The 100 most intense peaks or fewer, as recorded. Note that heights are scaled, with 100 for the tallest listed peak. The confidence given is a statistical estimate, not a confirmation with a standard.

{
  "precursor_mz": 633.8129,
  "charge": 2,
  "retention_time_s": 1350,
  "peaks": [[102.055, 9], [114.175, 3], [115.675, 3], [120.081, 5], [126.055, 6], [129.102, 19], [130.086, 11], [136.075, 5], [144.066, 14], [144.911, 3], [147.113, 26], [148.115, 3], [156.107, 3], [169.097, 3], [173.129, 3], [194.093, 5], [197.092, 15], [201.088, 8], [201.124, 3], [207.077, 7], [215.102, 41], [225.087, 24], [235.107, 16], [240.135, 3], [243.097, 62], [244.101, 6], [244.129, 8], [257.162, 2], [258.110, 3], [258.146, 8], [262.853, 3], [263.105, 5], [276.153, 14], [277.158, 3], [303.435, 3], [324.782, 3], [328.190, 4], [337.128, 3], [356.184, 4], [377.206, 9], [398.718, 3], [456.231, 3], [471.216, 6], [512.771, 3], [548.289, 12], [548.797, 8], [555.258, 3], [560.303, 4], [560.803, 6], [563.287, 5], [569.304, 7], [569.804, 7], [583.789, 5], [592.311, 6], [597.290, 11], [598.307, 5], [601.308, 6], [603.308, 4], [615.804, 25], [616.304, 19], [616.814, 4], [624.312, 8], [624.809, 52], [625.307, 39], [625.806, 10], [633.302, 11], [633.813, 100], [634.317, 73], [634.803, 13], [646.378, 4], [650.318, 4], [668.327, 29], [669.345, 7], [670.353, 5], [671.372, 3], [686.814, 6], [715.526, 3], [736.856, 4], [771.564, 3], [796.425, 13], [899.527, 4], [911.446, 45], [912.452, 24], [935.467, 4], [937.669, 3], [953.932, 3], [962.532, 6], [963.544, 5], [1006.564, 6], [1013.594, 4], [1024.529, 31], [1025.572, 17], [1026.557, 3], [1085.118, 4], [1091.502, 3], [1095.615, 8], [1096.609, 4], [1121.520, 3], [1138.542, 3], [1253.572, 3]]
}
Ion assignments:
- y1, 147.113
- y2, 276.153
- y3, 377.206
- y5, 597.290
- y6, 668.327
- y7, 796.425
- y7++, 398.718
- y8, 911.446
- y8++, 456.231
- y9, 1024.529
- y9++, 512.771
- y10++, 548.289
- b2, 243.097
- b3, 356.184
- b4, 471.216
- y1-H2O, 129.102
- y1-NH3, 130.086
- y2-H2O, 258.146
- y6-H2O, 650.318
- b2-H2O, 225.087
- a1, 144.066
- a2, 215.102
- a3, 328.190
- p-H2O++, 624.809
- p++, 633.813
- internal-DK, 244.129
- internal-KAG, 257.162
- E immonium, 102.055
- Y immonium, 136.075
- y1 isotope, 148.115
- b2 isotope, 244.101
- y2 isotope, 277.158
- p-H2O++ isotope, 625.307
- p-H2O++ 2nd isotope, 625.806
- p++ isotope, 634.317
- y8 isotope, 912.452
Ranked matches:
1) (ac)-EAIDKAGYTEK | 99%
Modifications: acetylation on the N-terminus
Molecular formula: C55H87N13O21
Calculated monoisotopic mass: 1265.6139 Da
Error: -2.1 ppm
Intensity explained: 67%
Protein: Gamma-enolase (ENO2, P09104)
Taxon: Homo sapiens

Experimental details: The material is from Homo sapiens. Protease for the digest: trypsin. Fragmentation mode: HCD.